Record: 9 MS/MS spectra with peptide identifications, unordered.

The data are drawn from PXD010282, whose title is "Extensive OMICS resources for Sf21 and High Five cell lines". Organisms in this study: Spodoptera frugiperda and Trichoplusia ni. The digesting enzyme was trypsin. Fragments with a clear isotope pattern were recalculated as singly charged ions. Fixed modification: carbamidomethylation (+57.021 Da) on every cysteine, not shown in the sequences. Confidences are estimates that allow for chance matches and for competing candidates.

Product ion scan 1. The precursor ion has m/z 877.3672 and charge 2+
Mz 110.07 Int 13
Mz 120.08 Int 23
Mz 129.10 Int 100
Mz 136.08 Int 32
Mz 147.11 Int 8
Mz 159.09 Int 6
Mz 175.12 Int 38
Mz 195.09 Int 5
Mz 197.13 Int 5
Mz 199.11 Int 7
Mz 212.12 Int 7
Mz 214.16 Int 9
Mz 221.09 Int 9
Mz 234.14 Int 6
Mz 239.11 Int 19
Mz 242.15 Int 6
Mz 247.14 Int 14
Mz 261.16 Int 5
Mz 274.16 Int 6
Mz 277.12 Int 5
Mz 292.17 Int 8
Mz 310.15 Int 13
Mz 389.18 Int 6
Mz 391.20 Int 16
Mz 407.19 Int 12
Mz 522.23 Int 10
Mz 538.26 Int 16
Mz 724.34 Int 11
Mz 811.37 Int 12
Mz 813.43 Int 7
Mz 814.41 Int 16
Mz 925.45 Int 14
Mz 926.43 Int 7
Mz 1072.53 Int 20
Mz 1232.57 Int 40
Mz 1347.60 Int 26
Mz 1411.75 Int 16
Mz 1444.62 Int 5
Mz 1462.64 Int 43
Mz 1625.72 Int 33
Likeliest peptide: KYDDCFNSWFSER, very high, 99%
Fragment matches: y1 (175.12), imm. Y (136.08), imm. F (120.08), y4 (538.26), y3 (391.20), b3 (407.19), y6 (811.37), y5 (724.34), b2 (292.17), b2-H2O (274.16), b3-H2O (389.18), imm. W (159.09)

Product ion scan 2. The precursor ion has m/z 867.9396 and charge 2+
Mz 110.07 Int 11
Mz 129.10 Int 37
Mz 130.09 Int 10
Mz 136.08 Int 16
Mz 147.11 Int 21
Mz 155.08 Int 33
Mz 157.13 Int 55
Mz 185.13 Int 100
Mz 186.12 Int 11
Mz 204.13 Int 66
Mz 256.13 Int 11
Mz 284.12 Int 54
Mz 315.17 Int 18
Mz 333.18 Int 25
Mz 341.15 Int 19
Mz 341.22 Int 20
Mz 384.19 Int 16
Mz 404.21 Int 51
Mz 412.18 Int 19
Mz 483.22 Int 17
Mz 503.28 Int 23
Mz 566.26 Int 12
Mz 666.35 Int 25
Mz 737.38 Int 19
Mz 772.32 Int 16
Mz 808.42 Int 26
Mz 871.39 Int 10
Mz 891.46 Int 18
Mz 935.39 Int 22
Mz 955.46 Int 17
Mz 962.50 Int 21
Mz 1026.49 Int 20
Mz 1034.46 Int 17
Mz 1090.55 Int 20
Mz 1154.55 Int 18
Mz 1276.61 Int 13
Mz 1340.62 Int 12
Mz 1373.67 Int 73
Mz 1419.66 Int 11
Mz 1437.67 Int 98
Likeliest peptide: ALLPGEGAAM[Oxidation]AAYVAEGK, very high, 99%
Fragment matches: b2 (185.13), y15 (1437.67), y15-CH4SO (1373.67), y2 (204.13), a2 (157.13), internal-PGE (284.12), y4 (404.21), y1-H2O (129.10), internal-PG (155.08), y8 (808.42), y3 (333.18), y6 (666.35), y5 (503.28), y1 (147.11), y10-CH4SO (962.50), y10 (1026.49), y12-CH4SO (1090.55), internal-PGEG (341.15), y7 (737.38), internal-PGEGA (412.18), y12 (1154.55), y9-CH4SO (891.46), y3-H2O (315.17), y9 (955.46), internal-PGEGAA (483.22), imm. Y (136.08), y14-CH4SO (1276.61), y14 (1340.62), y2-H2O (186.12), y15-H2O (1419.66), y1-NH3 (130.09)

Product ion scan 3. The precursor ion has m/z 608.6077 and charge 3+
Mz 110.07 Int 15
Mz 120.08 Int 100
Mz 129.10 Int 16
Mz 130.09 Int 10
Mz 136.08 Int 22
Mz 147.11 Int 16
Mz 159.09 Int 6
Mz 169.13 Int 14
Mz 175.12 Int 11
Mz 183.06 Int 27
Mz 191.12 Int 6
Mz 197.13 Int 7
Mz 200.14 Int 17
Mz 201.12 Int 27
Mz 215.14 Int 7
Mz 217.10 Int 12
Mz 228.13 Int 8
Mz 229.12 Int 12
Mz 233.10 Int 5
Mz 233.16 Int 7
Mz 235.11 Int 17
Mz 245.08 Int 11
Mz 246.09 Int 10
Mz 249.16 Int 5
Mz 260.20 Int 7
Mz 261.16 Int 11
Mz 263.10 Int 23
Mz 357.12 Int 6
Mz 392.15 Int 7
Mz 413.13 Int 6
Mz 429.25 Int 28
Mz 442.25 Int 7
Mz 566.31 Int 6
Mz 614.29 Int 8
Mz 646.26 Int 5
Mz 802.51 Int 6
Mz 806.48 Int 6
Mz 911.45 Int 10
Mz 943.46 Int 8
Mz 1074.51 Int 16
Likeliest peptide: FDEMNIMETFHPANK, very high, 99%
Fragment matches: imm. F (120.08), y4 (429.25), b2 (263.10), a2 (235.11), internal-NI-CO (200.14), y9 (1074.51), y1-H2O (129.10), y1 (147.11), imm. H (110.07), y2 (261.16), internal-DE (245.08), y1-NH3 (130.09), internal-MN (246.09), internal-NI (228.13), y8 (943.46), b3 (392.15), y5 (566.31)

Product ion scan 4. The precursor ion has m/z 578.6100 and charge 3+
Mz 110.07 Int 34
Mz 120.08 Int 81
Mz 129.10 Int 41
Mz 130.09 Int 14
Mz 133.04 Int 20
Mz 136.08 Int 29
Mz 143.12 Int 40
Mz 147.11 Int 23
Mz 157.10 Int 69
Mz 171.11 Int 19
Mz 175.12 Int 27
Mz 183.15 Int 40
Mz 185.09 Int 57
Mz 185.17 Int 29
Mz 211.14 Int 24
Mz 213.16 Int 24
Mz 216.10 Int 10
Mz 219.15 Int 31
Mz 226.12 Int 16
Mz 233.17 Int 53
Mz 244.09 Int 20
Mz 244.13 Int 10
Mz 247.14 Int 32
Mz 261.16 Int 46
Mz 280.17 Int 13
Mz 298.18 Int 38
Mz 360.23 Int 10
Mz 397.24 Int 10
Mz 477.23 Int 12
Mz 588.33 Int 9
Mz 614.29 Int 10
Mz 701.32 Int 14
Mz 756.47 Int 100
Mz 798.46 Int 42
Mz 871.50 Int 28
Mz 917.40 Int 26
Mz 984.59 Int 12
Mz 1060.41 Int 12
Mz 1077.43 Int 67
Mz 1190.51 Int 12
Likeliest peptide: SPIVFICSESHTDNK, very high, 99%
Fragment matches: imm. F (120.08), a2 (157.10), y9 (1077.43), b2 (185.09), y2 (261.16), y1-H2O (129.10), internal-PI-CO (183.15), b3 (298.18), imm. H (110.07), internal-VF (247.14), internal-VF-CO (219.15), internal-IV-CO (185.17), y8 (917.40), internal-IV (213.16), internal-PI (211.14), y1 (147.11), imm. C(cam) (133.04), y6 (701.32), y1-NH3 (130.09), b3-H2O (280.17), y10 (1190.51), y9-NH3 (1060.41), y4 (477.23), y5 (614.29), internal-IVF (360.23), b4 (397.24), y2-NH3 (244.13)

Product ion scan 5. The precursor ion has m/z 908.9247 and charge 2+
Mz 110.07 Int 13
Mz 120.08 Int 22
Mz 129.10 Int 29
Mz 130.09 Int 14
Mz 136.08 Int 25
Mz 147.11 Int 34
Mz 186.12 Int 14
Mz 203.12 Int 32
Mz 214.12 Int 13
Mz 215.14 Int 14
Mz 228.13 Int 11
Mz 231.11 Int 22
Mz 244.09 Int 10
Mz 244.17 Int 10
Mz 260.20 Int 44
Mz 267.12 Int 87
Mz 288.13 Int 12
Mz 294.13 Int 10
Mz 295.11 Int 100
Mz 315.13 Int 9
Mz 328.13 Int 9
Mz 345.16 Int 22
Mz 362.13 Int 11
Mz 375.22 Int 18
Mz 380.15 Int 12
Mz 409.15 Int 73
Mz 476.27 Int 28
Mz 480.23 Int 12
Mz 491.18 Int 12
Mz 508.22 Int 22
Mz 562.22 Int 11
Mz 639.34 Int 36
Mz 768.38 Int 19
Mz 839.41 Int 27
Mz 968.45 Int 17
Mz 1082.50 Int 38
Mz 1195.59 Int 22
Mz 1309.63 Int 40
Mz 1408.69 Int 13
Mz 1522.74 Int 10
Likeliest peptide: M[Oxidation]FNVNLNEAEYTDLK, very high, 99%
Fragment matches: b2 (295.11), a2 (267.12), b3 (409.15), y2 (260.20), y11 (1309.63), y9 (1082.50), y5 (639.34), y1 (147.11), y1-H2O (129.10), y4 (476.27), y7 (839.41), imm. Y (136.08), b3-CH4SO (345.16), imm. F (120.08), b4 (508.22), y10 (1195.59), b2-CH4SO (231.11), y6 (768.38), y3 (375.22), y8 (968.45), y1-NH3 (130.09), internal-NV-CO (186.12), y12 (1408.69), internal-NV (214.12), a4 (480.23), internal-YTD (380.15), internal-YTD-H2O (362.13), internal-NL (228.13), y13 (1522.74), internal-NE (244.09), internal-NEA (315.13)

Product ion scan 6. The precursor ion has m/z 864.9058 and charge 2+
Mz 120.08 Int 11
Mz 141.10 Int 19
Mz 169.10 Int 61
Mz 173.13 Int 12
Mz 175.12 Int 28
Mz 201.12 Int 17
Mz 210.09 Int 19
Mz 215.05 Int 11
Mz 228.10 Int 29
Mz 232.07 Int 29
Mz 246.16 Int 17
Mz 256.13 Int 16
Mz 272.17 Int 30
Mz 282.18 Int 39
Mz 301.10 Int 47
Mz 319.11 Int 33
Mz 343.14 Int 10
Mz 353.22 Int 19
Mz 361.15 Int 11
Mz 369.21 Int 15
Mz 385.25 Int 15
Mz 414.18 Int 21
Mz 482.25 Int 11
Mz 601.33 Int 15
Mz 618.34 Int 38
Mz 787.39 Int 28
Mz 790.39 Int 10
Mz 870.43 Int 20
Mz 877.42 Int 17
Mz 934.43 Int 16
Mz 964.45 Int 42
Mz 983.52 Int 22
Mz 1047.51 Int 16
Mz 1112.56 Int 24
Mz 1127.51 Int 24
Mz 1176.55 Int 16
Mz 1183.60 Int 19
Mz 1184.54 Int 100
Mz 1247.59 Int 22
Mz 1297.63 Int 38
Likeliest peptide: ACSLLGYSSGDLCGLR, very high, 99%
Fragment matches: y11 (1184.54), b3-H2O (301.10), y9 (964.45), y5 (618.34), y12 (1297.63), b3 (319.11), b2 (232.07), y1 (175.12), y10 (1127.51), b4-H2O (414.18), y8 (877.42), internal-SL (201.12), internal-SL-CO (173.13), internal-CSL (361.15), y7 (790.39), internal-CSL-H2O (343.14)

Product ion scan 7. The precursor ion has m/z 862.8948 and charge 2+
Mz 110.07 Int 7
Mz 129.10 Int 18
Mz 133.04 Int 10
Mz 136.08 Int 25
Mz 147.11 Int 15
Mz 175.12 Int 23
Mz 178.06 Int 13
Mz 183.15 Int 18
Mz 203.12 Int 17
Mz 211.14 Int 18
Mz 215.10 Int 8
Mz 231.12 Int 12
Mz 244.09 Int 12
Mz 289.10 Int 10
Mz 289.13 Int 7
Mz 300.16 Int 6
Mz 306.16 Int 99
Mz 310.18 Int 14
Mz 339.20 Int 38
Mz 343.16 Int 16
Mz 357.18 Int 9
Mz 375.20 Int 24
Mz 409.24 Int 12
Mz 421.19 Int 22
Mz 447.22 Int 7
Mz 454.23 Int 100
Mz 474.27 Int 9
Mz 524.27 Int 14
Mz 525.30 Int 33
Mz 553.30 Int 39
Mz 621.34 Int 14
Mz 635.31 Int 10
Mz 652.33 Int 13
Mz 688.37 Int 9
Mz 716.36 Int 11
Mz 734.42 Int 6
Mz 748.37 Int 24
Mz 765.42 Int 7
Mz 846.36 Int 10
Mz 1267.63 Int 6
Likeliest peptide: CQNCNGSGIIFVGGNK, high, 90%
Fragment matches: y4 (375.20), y1-H2O (129.10), y1 (147.11), y6 (621.34), b2 (289.10), a1 (133.04), y5 (474.27), y7 (734.42)

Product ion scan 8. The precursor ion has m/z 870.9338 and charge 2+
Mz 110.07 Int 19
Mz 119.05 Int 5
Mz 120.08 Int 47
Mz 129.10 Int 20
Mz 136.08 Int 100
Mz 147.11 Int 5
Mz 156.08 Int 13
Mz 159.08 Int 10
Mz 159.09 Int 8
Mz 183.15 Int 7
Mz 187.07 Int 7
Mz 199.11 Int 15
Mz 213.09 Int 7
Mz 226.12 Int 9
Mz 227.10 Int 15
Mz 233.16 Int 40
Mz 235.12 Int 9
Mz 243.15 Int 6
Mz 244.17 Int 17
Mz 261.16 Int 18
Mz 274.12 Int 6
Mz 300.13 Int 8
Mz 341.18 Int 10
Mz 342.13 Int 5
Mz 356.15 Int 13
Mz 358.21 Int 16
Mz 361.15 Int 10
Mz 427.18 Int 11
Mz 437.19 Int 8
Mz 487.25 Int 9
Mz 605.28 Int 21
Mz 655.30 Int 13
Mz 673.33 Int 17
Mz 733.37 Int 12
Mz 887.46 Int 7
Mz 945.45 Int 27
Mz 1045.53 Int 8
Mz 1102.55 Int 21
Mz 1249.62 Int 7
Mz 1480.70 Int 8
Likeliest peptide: IFSGSFGGTTLWENPK, very high, 99%
Fragment matches: imm. F (120.08), a2 (233.16), y10 (1102.55), y1-H2O (129.10), b2 (261.16), y2 (244.17), y5 (673.33), y3 (358.21), y3-NH3 (341.18), y4 (487.25), y9 (1045.53), y14 (1480.70), imm. W (159.09), y11 (1249.62), y7 (887.46), b2-H2O (243.15), y1 (147.11)

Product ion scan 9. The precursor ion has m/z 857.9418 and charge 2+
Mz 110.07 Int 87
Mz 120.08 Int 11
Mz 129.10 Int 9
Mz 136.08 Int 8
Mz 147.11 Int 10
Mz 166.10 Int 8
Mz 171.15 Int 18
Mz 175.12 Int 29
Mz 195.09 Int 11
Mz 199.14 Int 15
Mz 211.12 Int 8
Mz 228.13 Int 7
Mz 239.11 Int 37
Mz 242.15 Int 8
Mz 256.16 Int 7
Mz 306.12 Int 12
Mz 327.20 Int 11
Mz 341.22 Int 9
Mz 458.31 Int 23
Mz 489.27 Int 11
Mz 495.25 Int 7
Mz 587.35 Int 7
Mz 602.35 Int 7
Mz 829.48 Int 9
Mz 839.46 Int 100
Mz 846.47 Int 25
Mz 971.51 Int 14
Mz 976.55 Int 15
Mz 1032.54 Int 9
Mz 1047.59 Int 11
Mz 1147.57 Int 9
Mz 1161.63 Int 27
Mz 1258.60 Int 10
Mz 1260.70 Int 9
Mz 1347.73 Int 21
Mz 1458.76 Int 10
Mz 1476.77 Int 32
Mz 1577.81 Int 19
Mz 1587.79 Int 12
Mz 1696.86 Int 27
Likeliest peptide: HTESVNAFLEEAIVR, very high, 99%
Fragment matches: imm. H (110.07), b2 (239.11), y13 (1476.77), y1 (175.12), y10 (1161.63), y4 (458.31), y12 (1347.73), y14 (1577.81), y8 (976.55), y9 (1047.59), imm. F (120.08), y13-H2O (1458.76), y7 (829.48), y11 (1260.70), a2 (211.12), y5 (587.35)